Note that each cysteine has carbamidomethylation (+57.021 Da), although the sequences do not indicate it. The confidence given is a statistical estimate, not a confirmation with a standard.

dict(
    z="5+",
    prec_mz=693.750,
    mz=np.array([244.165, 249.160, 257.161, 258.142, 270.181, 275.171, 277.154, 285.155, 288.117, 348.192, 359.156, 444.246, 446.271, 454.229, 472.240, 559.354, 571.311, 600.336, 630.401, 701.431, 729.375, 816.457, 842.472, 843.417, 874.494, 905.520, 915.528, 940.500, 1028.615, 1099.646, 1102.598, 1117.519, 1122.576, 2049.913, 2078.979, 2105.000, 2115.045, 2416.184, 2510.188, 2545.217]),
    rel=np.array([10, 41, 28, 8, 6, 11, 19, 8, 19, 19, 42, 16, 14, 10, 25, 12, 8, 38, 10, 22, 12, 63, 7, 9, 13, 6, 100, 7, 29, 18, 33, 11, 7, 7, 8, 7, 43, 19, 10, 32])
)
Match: YIAIASTTVETAEPEKEVEPALELLEPIDQK plus a calcium ion in place of two protons (+37.947 Da), site not determined
How sure: tentative, 40%
Measured neutral mass: 3463.714 Da
Assigned peaks:
249.160 → a2
257.161 → y2-H2O
258.142 → y2-NH3
275.171 → y2
277.154 → b2
348.192 → b3
454.229 → PIDQ internal
600.336 → y5
729.375 → y6
842.472 → y7
2115.045 → y18
2416.184 → y21
2510.188 → b23
2545.217 → y22

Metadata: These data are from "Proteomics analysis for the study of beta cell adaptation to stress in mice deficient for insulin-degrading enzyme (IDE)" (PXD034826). The sample is from Mus musculus. Sample details: strain: NOD; material: pancreatic islets. Digestion protease: trypsin. MS/MS acquired on timsTOF. Fragment m/z values are singly charged equivalents where a charge could be assigned, and as recorded otherwise.